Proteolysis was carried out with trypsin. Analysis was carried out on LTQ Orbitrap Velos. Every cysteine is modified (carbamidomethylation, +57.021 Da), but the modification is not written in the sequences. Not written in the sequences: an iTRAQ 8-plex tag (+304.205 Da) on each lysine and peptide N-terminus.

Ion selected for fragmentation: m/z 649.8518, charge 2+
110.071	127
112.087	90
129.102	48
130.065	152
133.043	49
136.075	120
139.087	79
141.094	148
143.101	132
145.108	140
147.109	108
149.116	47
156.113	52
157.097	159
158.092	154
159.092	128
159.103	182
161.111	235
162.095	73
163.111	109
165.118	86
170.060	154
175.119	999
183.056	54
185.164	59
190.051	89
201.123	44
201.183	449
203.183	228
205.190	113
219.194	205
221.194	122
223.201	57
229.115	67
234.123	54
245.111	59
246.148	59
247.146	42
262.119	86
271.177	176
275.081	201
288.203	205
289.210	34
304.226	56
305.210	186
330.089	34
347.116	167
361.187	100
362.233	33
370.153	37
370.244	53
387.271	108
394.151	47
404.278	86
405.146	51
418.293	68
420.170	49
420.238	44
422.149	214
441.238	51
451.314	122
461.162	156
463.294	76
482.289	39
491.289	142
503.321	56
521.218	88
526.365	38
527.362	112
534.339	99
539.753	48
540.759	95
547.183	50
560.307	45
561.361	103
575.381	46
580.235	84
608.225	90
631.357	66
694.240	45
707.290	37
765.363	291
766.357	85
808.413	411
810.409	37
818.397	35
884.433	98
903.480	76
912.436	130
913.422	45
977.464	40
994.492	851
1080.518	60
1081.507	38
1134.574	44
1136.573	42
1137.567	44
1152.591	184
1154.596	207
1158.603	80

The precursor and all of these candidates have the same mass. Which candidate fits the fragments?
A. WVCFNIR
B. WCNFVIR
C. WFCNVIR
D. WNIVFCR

The answer is B, WCNFVIR.

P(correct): 98%
Identified fragments: 112.087 [imm(R-NH3)] | 133.043 [imm(C(cam))] | 158.092 [y1-NH3] | 159.092 [imm(W)] | 175.119 [y1] | 271.177 [y2-NH3] | 288.203 [y2] | 305.210 [tag ion] | 361.187 [int. NFV] | 370.244 [y3-NH3] | 387.271 [y3] | 422.149 [int. CNF] | 463.294 [a1] | 491.289 [b1] | 521.218 [int. CNFV] | 534.339 [y4] | 631.357 [y5-NH3] | 765.363 [b3] | 808.413 [y6] | 884.433 [a4] | 912.436 [b4]